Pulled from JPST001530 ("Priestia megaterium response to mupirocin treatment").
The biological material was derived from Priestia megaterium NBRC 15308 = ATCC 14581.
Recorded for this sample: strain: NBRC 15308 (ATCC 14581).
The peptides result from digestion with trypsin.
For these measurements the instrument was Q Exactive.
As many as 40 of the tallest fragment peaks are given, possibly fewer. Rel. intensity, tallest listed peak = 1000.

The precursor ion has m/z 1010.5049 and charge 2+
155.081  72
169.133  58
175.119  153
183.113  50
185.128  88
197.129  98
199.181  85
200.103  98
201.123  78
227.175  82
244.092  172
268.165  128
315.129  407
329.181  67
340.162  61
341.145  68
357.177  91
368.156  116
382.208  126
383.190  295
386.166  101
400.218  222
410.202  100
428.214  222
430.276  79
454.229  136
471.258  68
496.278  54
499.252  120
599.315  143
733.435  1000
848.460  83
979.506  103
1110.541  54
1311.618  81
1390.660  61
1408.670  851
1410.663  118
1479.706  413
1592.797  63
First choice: AGADIIAPSNMMDGFVAAIR
Reliability: 0.99
Calculated mass: 2018.9918 Da
Mass error: +1.7 ppm
Explained intensity: 70%
Bonds covered: 12 of 19
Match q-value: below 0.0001
From protein: Delta-aminolevulinic acid dehydratase (BG04_1673, A0A0B6A772)
Residues: 158-177
Species: Priestia megaterium
Marked peaks: 175.12 -> y(1)+ | 185.13 -> internal IA | 199.18 -> internal II-CO | 200.10 -> b(3)+ | 227.18 -> internal II | 244.09 -> internal GAD | 315.13 -> b(4)+ | 357.18 -> internal GADI | 400.22 -> a(5)+ | 410.20 -> b(5)-H2O+ | 428.21 -> b(5)+ | 430.28 -> y(4)+ | 733.44 -> y(7)+ | 848.46 -> y(8)+ | 979.51 -> y(9)+ | 1110.54 -> y(10)+ | 1311.62 -> y(12)+ | 1390.66 -> y(13)-H2O+ | 1408.67 -> y(13)+ | 1479.71 -> y(14)+ | 1592.80 -> y(15)+